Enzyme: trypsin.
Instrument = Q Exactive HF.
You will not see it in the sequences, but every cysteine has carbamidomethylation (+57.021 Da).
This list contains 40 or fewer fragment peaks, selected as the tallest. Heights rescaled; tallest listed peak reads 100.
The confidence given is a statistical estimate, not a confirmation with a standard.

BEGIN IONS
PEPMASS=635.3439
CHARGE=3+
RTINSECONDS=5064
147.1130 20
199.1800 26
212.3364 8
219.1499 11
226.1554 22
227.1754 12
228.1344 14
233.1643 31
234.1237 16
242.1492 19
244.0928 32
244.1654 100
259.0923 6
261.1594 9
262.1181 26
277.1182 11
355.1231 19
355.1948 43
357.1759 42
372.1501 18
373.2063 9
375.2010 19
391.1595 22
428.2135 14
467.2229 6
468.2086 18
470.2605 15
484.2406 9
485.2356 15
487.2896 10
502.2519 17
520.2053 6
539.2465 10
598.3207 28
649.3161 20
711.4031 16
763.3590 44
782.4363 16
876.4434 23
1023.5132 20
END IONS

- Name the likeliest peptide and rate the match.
  ILQDQLAVFINFEEPK
Confidence: secure

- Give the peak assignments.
  y2 at 244.1654, y6 at 763.3590, y3-H2O at 355.1948, int LQD at 357.1759, int QD at 244.0928, int FI-CO at 233.1643, b5 at 598.3207, int NF at 262.1181, a2 at 199.1800, y7 at 876.4434, y2-H2O at 226.1554, int NFE at 391.1595, y5 at 649.3161, y8 at 1023.5132, y1 at 147.1130, int LQ at 242.1492, int FIN at 375.2010, int QDQ at 372.1501, y4 at 502.2519, b6 at 711.4031, int NF-CO at 234.1237, b7 at 782.4363, int LQDQ at 485.2356, b4 at 470.2605, int IN at 228.1344, int DQLA at 428.2135, b2 at 227.1754, int FE at 277.1182, y4-H2O at 484.2406, int FI at 261.1594, y3 at 373.2063, int EE at 259.0923, int NFEE at 520.2053

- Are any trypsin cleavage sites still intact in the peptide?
  Count: 0.

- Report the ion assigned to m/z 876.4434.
  For m/z 876.4434, the assignment is y7: the last 7 residues (INFEEPK), charge 1+.

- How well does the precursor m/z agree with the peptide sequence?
  Compared with the calculated m/z (635.3436), the error amounts to +0.4 ppm.